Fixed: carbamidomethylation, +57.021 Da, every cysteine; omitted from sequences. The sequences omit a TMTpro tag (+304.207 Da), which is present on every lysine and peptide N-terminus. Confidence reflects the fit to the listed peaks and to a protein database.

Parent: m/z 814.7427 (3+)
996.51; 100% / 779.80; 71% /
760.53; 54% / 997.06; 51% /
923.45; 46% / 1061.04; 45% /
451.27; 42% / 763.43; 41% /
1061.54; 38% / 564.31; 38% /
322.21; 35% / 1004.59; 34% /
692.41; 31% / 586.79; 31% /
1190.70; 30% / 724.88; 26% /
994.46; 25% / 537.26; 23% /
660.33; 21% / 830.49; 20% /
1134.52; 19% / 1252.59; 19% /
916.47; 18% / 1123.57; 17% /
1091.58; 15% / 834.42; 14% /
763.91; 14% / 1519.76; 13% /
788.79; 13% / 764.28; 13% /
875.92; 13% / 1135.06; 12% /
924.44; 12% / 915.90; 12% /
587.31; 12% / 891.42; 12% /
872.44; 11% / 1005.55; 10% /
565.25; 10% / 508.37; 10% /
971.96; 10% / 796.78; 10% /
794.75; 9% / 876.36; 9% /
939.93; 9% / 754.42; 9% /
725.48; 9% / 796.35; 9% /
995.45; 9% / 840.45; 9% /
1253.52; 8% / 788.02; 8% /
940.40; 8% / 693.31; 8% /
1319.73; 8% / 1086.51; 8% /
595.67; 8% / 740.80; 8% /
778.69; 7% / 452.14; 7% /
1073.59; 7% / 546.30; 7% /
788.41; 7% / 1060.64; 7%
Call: ELTDAGLSVEEACAQLEFR (99%)
Modifications: only the fixed ones
Formula: C98[13C]7H169N25[15N]2O37S
Mass error: -0.3 ppm
Intensity explained: 64%
Bonds covered: 13 of 18
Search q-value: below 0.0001
Protein match: Methylmalonyl-CoA mutase (KY5_0405, A0A291Q1M1)
Taxon: Streptomyces formicae
Precursor neutral mass: 2441.206 Da
Peaks accounted for: 322.21 is y2+; 451.27 is y3+; 564.31 is y4+; 692.41 is y5+; 923.45 is y7+; 994.46 is y8+; 1123.57 is y9+; 1252.59 is y10+; 834.42 is b5+; 891.42 is b6+; 1004.59 is b7+; 1091.58 is b8+; 1190.70 is b9+; 595.67 is b9++; 1319.73 is b10+; 660.33 is b10++; 724.88 is b11++; 1519.76 is b12+; 760.53 is b12++; 875.92 is b14++; 996.51 is b16++; 1061.04 is b17++; 1134.52 is b18++; 1073.59 is b8-H2O+; 586.79 is b9-H2O++; 763.43 is y6+ or b4+; 840.45 is y15++ or b13++; 452.14 is y3+ isotope; 565.25 is y4+ isotope; 693.31 is y5+ isotope; 924.44 is y7+ isotope; 995.45 is y8+ isotope; 1005.55 is b7+ isotope; 1253.52 is y10+ isotope

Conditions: Organism of origin: Streptomyces formicae. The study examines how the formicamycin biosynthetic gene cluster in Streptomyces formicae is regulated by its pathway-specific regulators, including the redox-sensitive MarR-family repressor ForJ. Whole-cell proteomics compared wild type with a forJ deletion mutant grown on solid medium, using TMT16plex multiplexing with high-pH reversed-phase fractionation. The sample: material: whole-cell biomass; medium: SFM agar; time: 5 days growth. Digestion: trypsin. Tandem mass spectra were obtained on Orbitrap Eclipse by means of CID fragmentation. Low-resolution MS/MS; allow 0.5 m/z on fragment masses.